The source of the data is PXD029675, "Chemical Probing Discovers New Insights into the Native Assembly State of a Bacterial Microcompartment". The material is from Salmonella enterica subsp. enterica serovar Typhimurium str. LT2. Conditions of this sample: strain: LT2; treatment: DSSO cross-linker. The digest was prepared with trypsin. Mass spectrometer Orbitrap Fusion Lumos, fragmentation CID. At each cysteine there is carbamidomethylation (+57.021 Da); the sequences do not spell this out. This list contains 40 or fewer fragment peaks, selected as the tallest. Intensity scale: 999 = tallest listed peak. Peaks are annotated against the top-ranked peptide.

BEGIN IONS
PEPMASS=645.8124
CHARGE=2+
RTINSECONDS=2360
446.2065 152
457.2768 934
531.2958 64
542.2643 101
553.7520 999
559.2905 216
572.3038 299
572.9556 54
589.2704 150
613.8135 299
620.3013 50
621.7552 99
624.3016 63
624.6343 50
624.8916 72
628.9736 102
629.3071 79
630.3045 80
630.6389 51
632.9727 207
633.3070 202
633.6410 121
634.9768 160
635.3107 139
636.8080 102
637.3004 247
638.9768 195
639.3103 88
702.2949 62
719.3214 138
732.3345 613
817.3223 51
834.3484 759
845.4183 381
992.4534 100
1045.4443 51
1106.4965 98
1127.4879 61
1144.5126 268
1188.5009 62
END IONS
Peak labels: 446.2065 b4; 457.2768 y4; 531.2958 a5; 542.2643 b5-NH3; 553.7520 y9^2; 559.2905 b5; 572.3038 y5; 589.2704 y10^2; 613.8135 precursor-CH4SO^2; 636.8080 precursor-H2O^2; 637.3004 precursor-NH3^2; 702.2949 b6-NH3; 719.3214 b6; 732.3345 y6; 817.3223 b7-NH3; 834.3484 b7; 845.4183 y7; 992.4534 y8; 1045.4443 b9; 1106.4965 y9; 1127.4879 b10-NH3; 1144.5126 b10
Possible sequences:
- LANM[Oxidation]LCDPNVK (prob. 99%)
Monoisotopic mass: 1289.6108 Da; Matched intensity: 77%; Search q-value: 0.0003; Residues the ladder does not order: P8-N9